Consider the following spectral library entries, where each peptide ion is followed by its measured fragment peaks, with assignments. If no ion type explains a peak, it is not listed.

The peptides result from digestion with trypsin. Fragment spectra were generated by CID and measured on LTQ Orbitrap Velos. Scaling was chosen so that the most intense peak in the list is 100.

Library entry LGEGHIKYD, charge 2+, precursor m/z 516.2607
```text
297.11 (40) "y2"
300.15 (4) "b3"
422.20 (9) "y7-H2O 2+"
425.20 (26) "y3"
431.21 (18) "y7 2+"
440.74 (19) "b8-H2O 2+"
449.74 (100) "b8 2+"
459.72 (27) "y8 2+"
494.23 (17) "b5"
507.25 (16) "precursor-H2O 2+"
538.29 (15) "y4"
607.32 (37) "b6"
675.35 (8) "y5"
732.37 (15) "y6"
735.41 (41) "b7"
861.41 (4) "y7"
918.44 (5) "y8"
```
Certainty: confident, 99%

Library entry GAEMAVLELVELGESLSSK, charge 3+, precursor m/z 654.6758
```text
321.18 (63) "y3"
434.26 (26) "y4"
460.19 (14) "b5"
521.29 (23) "y5"
559.25 (48) "b6"
581.32 (14) "y11 2+"
672.34 (19) "b7"
702.38 (65) "y13 2+"
707.36 (100) "y7"
852.96 (15) "y16 2+"
917.48 (19) "y17 2+"
1142.58 (26) "b11"
```
Certainty: confident, 99%